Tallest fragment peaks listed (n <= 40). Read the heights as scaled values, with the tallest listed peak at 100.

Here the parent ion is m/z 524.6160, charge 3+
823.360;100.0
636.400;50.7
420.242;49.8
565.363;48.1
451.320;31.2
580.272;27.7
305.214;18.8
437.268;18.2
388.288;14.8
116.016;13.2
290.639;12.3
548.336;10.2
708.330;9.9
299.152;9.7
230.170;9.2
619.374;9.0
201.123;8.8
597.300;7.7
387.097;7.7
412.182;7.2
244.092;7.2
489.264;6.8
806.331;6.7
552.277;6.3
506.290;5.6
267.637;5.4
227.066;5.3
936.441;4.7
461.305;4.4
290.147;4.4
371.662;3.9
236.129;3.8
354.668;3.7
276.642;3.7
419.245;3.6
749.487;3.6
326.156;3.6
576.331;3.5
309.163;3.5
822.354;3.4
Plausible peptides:
  [+304.2071]-DC[+57.0215]QDIANK[+304.2071] (0.99)
Modified residues: a TMTpro tag on the N-terminus, carbamidomethylation on C2 and a TMTpro tag on K8 | Molecular formula: C53[13C]14H112N14[15N]4O22S | Theoretical neutral mass: 1570.8270 Da | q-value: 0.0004 | Source protein: Fibrinogen gamma chain (FGG, P02679) | Location: 178-185 | Species: Homo sapiens | Precursor neutral mass: 1570.826 Da | Order not shown by the fragments: none
Matched peaks:
internal-QD 244.092
cleaved tag 305.214
b(1) 420.242
y(1) 451.320
y(2)-NH3 548.336
a(2) 552.277
y(2) 565.363
b(2) 580.272
y(3)-NH3 619.374
y(3) 636.400
b(3) 708.330
y(4) 749.487
b(4)-NH3 806.331
b(4) 823.360
b(5) 936.441

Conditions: Origin (species): Homo sapiens. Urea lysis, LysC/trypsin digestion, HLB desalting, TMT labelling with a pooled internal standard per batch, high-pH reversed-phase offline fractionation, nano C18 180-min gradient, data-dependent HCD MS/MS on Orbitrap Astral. Recorded for this sample: run type: fraction series; material: spinal cord tissue; extract: high-pH reversed-phase peptide fraction; fraction: 57. Protease: trypsin. The instrument in this experiment was Orbitrap Astral; ions were fragmented by HCD.